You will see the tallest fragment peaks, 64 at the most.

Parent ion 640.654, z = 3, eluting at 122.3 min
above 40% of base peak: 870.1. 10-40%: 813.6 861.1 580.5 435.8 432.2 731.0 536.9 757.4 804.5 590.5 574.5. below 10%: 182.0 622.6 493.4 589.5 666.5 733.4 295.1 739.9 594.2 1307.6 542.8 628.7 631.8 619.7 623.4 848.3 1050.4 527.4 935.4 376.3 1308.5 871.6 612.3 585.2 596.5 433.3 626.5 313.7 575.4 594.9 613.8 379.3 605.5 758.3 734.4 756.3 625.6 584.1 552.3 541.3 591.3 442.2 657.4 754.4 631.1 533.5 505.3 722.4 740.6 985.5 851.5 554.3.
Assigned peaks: y1 (182.0) | y2 (295.1) | y3 (442.2) | y6 (733.4) | y7 (848.3) | y8 (935.4) | y9 (1050.4) | b2 (432.2) | b4 (626.5) | b5 (757.4) | b6^2 (435.8) | b7 (985.5) | b7^2 (493.4) | b8^2 (536.9) | b9^2 (594.2) | b10^2 (622.6) | b11^2 (666.5) | b12^2 (739.9) | b13^2 (813.6) | b14^2 (870.1) | b10-H2O^2 (613.8) | b11-H2O^2 (657.4) | b12-H2O^2 (731.0) | b13-H2O^2 (804.5) | b14-H2O^2 (861.1) | b2 isotope (433.3) | y6 isotope (734.4) | b5 isotope (758.3)
Putative peptide: [TMT6plex]-TTPPMLDSDGSFFLY
Estimated confidence: 99%
Next best: nothing close
Modified residues: a TMT 6/10/11-plex tag on the N-terminus
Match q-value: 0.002
Termini: one end was not made by the enzyme
Order not fixed by the main ion series: T1-T2

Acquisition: Material from Homo sapiens was analysed. Experimental condition: material: formalin-fixed paraffin-embedded tumour tissue; clinical group: soft tissue sarcoma; mixed: 10 sarcoma patient samples plus pooled reference; fraction: high-pH fraction 05. Protease used: trypsin. How were the spectra acquired? On Orbitrap Fusion Lumos, using CID. The fragment scans are low resolution (about ±0.5 m/z).